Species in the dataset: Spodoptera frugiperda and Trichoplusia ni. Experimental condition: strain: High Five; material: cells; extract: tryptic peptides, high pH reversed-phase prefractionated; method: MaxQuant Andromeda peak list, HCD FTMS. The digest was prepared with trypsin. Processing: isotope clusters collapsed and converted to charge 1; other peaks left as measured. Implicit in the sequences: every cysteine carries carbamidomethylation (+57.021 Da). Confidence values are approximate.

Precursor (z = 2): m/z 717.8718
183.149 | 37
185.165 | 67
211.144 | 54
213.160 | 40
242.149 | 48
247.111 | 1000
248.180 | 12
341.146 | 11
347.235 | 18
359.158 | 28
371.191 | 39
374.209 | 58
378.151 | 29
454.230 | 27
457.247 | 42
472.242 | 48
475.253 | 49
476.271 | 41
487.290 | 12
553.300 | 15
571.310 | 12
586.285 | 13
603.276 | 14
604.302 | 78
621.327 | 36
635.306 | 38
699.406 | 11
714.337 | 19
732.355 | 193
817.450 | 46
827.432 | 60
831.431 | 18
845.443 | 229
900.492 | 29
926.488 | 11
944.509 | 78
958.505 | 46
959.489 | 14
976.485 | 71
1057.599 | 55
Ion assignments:
- 247.111: y2 +PM
- 378.151: y3 +M
- 213.160: b2 +IV
- 944.509: b8
- 1057.599: b9 +L
- 185.165: a2
- 183.149: internal-PL-28
- 211.144: internal-PL
- 242.149: internal-QL
- 341.146: internal-TEQ-18
- 359.158: internal-TEQ
- 371.191: internal-EQL
- 374.209: internal-PLY
- 472.242: internal-TEQL
- 475.253: internal-PLYT
- 604.302: internal-PLYTE
- 732.355: internal-PLYTEQ
Rank 1: IVPLYTEQLMPM
Est. probability: 0.65